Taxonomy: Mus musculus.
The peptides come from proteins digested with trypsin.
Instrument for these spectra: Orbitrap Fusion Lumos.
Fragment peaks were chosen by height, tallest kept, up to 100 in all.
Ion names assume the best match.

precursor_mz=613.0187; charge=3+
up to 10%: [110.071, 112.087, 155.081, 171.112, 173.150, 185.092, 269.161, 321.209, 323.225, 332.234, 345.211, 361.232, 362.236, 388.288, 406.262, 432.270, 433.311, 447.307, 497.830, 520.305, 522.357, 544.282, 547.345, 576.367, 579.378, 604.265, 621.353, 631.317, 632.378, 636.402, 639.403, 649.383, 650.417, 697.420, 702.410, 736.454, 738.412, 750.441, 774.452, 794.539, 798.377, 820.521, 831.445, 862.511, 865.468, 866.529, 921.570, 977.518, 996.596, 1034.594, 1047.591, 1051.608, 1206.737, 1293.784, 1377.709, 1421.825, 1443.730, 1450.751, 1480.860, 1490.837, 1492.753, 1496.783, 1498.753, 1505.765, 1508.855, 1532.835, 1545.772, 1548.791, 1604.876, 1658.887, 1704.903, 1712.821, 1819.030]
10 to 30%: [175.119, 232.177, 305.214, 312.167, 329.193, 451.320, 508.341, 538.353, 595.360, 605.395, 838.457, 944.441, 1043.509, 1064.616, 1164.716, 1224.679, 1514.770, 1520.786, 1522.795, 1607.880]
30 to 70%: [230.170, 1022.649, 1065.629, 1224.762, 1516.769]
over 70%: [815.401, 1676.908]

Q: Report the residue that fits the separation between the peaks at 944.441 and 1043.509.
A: Observed difference: 99.068. Matching residue: valine (V). Residue mass: 99.068.

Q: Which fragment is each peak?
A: 112.09 R-NH3 immonium, 175.12 y1, 305.21 tag ion, 312.17 y3-NH3, 329.19 y3, 362.24 b1, 447.31 b3++, 544.28 y5, 595.36 b6-NH3++, 631.32 y6, 702.41 b8-H2O++, 738.41 y11++, 794.54 b2, 798.38 y8-NH3, 815.40 y8, 944.44 y9, 1022.65 b4, 1043.51 y10, 1206.74 b6, 1421.83 b8, 1480.86 a9, 1490.84 b9-H2O, 1508.86 b9

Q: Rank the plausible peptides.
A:
1. [TMTpro]-GK[TMTpro]VEPSSQSPGR | very strong

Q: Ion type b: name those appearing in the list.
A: b1, b2, b3, b4, b6, b8 and b9.